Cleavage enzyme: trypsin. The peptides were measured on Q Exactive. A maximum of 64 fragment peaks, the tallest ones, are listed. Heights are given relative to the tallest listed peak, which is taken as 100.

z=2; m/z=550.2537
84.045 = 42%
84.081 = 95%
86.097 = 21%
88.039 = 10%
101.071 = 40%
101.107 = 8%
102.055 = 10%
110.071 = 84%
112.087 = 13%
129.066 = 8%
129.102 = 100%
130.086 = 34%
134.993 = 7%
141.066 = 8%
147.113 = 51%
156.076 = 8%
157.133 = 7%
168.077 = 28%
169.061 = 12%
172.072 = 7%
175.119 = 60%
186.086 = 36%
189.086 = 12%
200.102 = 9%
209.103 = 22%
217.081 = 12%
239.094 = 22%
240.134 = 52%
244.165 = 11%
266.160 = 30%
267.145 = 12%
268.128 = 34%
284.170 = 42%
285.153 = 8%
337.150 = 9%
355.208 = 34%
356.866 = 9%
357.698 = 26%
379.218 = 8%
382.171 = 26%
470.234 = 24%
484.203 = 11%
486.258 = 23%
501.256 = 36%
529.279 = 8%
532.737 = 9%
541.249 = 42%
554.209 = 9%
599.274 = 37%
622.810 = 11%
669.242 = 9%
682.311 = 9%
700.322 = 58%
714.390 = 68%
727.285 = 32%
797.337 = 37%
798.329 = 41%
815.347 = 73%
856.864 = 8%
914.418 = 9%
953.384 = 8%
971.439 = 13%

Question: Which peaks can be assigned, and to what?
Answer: {"129.102": "y1-H2O", "84.081": "immonium K-NH3", "110.071": "immonium H", "815.347": "y7", "700.322": "y6", "147.113": "y1", "284.170": "y2", "541.249": "precursor-H2O 2+", "84.045": "immonium E-H2O", "798.329": "b8-H2O", "101.071": "a1", "599.274": "y5", "797.337": "y7-H2O", "186.086": "b2", "355.208": "y3", "268.128": "b3-NH3", "130.086": "y1-NH3", "727.285": "b7-H2O", "266.160": "y2-H2O", "168.077": "b2-H2O", "382.171": "b4-H2O", "470.234": "y4", "209.103": "int AH", "971.439": "y9", "189.086": "int DT-CO", "169.061": "b2-NH3", "267.145": "b3-H2O", "217.081": "int DT", "484.203": "b5-NH3", "102.055": "immonium E", "88.039": "immonium D", "914.418": "y8", "682.311": "y6-H2O", "285.153": "b3", "953.384": "b9", "101.107": "immonium K"}

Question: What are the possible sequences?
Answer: QGVDTEDAHK (99%)

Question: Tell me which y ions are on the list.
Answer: y1, y2, y3, y4, y5, y6, y7, y8 and y9.

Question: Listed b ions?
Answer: b2, b3 and b9.

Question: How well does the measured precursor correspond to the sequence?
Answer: The m/z should be 550.2544 in theory, so the error is -1.2 ppm.

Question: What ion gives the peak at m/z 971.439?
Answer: mz=971.439; ion=y9; description=the last 9 residues (GVDTEDAHK), charge 1+